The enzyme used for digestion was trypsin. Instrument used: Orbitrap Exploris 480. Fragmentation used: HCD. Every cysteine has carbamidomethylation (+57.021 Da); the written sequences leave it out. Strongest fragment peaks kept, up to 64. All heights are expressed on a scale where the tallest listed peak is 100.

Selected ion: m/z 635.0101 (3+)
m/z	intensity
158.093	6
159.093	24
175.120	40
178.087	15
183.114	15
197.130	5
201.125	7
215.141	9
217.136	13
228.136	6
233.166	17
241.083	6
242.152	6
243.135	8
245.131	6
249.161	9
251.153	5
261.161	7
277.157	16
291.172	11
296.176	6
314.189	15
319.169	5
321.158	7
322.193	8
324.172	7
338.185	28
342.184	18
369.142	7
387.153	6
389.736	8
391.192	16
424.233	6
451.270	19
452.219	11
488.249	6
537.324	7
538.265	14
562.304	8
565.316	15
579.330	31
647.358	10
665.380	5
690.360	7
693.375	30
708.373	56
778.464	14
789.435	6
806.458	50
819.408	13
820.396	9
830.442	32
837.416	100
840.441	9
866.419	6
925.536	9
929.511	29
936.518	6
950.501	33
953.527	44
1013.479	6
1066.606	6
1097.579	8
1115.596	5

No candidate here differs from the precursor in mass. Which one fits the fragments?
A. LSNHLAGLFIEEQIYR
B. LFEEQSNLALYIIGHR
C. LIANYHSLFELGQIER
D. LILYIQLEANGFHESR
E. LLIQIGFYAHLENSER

Option A.

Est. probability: 0.99
Assigned peaks:
y(1)-NH3 158.093
y(1) 175.120
b(2)-H2O 183.114
b(2) 201.125
internal IE-CO 215.141
internal LF-CO 233.166
internal QI 242.152
internal IE 243.135
internal IY-CO 249.161
internal HL 251.153
internal LF 261.161
internal IY 277.157
y(2)-NH3 321.158
y(2) 338.185
internal EEQ-H2O 369.142
internal EEQ 387.153
y(3) 451.270
y(4)-NH3 562.304
b(5) 565.316
y(4) 579.330
a(7) 665.380
y(5)-H2O 690.360
b(7) 693.375
y(5) 708.373
a(8) 778.464
b(8)-NH3 789.435
b(8) 806.458
y(6)-H2O 819.408
y(6)-NH3 820.396
y(6) 837.416
a(9) 925.536
y(7) 950.501
b(9) 953.527
b(10) 1066.606
y(8) 1097.579